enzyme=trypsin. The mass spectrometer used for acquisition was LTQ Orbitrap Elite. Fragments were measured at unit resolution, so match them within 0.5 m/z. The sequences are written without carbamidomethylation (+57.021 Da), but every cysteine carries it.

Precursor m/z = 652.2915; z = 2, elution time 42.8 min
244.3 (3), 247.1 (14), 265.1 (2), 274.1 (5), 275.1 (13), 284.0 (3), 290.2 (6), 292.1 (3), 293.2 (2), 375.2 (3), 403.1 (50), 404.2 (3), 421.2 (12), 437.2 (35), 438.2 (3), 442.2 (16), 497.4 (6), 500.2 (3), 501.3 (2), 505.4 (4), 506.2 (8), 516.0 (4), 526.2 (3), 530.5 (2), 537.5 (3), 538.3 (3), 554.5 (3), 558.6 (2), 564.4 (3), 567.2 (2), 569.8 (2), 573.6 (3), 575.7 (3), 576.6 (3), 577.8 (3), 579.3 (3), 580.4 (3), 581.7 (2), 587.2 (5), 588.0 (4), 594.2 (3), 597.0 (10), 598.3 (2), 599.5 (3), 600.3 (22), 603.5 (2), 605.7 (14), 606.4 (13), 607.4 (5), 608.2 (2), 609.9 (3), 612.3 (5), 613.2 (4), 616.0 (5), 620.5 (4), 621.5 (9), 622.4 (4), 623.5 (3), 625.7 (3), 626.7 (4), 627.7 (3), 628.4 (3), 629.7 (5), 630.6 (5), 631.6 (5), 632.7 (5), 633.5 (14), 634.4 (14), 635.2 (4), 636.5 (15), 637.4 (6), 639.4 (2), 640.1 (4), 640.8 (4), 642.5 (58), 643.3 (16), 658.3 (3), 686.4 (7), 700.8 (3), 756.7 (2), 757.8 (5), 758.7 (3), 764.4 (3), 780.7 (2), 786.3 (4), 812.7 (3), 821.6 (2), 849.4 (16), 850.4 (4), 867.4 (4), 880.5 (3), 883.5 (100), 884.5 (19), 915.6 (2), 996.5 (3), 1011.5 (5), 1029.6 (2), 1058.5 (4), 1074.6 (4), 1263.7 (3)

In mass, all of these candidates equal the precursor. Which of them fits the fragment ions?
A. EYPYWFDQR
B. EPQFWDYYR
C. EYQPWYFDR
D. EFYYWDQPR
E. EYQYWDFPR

Result: C, EYQPWYFDR. The number of matched b and y ions is 4 for A, 3 for B, 12 for C, 2 for D and 7 for E.

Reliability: 0.99
Fragment annotation:
265.1,a(2)
275.1,b(2)-18
290.2,y(2)
293.2,b(2)
403.1,b(3)-18
421.2,b(3)
437.2,y(3)
438.2,y(3) iso1
442.2,y(6)^2+
500.2,b(4)-18
600.3,y(4)
686.4,b(5)-18
786.3,y(5)
849.4,b(6)-18
867.4,b(6)
883.5,y(6)
884.5,y(6) iso1
996.5,b(7)-18
1011.5,y(7)